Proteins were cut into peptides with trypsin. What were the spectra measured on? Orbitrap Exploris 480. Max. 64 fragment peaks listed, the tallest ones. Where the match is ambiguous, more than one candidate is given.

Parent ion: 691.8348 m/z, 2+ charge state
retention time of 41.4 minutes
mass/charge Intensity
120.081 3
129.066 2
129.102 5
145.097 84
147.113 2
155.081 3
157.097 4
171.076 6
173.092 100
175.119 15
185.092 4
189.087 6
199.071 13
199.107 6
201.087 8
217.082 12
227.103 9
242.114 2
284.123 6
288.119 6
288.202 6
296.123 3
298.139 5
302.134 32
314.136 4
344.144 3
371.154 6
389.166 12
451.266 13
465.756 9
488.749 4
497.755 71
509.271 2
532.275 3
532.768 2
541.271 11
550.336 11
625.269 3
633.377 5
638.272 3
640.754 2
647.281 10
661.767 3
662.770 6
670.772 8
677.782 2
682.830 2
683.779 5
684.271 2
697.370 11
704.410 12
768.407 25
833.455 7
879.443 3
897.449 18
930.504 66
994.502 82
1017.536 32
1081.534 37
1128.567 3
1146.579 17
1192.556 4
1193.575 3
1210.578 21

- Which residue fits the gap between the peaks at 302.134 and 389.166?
  Between the peaks lies a gap of 87.032, matching serine (S), for which the residue mass is 87.032.

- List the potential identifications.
  TAESPEAM(ox)VYLR
Certainty: almost certain, 99%

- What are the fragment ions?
  y_1 +R 175.12
y_2 +L 288.20
y_3 +Y 451.27
y_4 +V 550.34
y_5 +M(ox) 697.37
y_6 +A 768.41
y_7 +E 897.45
y_8 +P 994.50
y_8²⁺ 497.76
y_9 +S 1081.53
y_9²⁺ 541.27
y_10 +E 1210.58
b_2 +TA 173.09
b_3 +E 302.13
b_4 +S 389.17
y_6-CH4SO 704.41
y_7-CH4SO 833.46
y_7-H2O 879.44
y_8-CH4SO 930.50
y_8-CH4SO²⁺ 465.76
y_8-H2O²⁺ 488.75
y_9-CH4SO 1017.54
y_9-CH4SO²⁺ 509.27
y_10-CH4SO 1146.58
y_10-H2O 1192.56
b_2-H2O 155.08
b_3-H2O 284.12
b_4-H2O 371.15
a_2 145.10
precursor-H2O²⁺ 682.83
internal SP-CO 157.10
internal SP 185.09
internal ES-CO 189.09
internal ES-H2O 199.07
internal PE-CO 199.11
internal AE 201.09
internal ES 217.08
internal PE 227.10
internal AES 288.12
internal ESP-H2O 296.12
internal PEA 298.14
internal ESP 314.14

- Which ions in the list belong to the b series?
  b2, b3 and b4.